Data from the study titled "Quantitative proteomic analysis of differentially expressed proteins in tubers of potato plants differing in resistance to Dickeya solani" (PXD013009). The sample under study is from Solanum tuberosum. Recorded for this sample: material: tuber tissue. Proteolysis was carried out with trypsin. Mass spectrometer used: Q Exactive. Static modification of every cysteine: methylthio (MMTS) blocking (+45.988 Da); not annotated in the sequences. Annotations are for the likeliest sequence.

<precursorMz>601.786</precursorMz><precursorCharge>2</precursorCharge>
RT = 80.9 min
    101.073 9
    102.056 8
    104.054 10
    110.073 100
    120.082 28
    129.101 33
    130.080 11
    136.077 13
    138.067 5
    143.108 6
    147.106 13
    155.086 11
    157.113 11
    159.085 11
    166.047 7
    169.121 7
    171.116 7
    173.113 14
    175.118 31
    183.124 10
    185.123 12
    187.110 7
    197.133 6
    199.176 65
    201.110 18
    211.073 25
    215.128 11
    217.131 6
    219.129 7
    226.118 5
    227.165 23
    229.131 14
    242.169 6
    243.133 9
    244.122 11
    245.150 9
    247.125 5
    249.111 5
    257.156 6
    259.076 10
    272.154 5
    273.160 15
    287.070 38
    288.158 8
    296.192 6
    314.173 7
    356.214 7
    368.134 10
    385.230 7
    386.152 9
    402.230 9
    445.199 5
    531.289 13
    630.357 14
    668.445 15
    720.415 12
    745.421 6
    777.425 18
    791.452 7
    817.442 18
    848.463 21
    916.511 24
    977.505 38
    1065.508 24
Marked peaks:
m/z 175.118: y1 +R
m/z 668.445: y6
m/z 817.442: y7 +C
m/z 916.511: y8 +V
m/z 1065.508: y9 +C
m/z 110.073: imm(H)
Assignment: HCVCPVVVVR
Conf.: 99%
Not ruled out: nothing close
Calculated mass: 1201.5592 Da
Bond coverage: 5 of 9
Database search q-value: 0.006
Precursor neutral mass: 1201.557 Da
Order taken from the database: P5-V9